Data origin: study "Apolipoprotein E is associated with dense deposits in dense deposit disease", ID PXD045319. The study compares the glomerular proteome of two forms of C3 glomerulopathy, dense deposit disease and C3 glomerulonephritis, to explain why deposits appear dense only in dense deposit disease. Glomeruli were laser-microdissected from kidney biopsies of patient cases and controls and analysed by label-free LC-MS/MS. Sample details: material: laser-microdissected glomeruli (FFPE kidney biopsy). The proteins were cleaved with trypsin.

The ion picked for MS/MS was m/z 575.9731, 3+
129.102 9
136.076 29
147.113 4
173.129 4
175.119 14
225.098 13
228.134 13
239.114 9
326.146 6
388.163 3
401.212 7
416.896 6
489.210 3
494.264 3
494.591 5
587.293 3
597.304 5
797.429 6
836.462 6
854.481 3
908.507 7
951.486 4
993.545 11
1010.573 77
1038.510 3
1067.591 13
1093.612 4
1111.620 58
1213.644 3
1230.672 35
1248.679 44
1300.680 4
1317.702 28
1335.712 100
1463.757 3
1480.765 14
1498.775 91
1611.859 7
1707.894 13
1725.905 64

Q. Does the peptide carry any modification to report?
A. The answer is no.

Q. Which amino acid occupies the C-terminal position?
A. Arginine, written R.

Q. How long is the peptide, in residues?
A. The peptide has 16 residues.

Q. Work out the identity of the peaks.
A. 175.12 [y1 +R]; 401.21 [y3 +PE]; 1010.57 [y9]; 1111.62 [y10 +T]; 1248.68 [y11 +H]; 1335.71 [y12 +S]; 1498.78 [y13 +Y]; 1611.86 [y14 +I]; 228.13 [b3 +GGI]; 597.30 [y5-NH3]; 797.43 [y7-NH3]; 993.55 [y9-NH3]; 1093.61 [y10-H2O]; 1230.67 [y11-H2O]; 1317.70 [y12-H2O]; 1480.77 [y13-H2O]; 1725.91 [precursor]; 225.10 [internal-SH]; 239.11 [internal-HT]; 326.15 [internal-SHT]; 388.16 [internal-YSH]; 489.21 [internal-YSHT]; 136.08 [Imm-Y]

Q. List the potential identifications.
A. GGIYSHTPVSLGRPER (firm, 99%)

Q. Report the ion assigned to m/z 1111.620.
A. m/z 1111.620 corresponds to y10, i.e. the last 10 residues (TPVSLGRPER), charge 1+.

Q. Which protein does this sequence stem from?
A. Tubulointerstitial nephritis antigen-like (TINAGL1, Q9GZM7), residues 378 to 393.

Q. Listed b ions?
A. b3.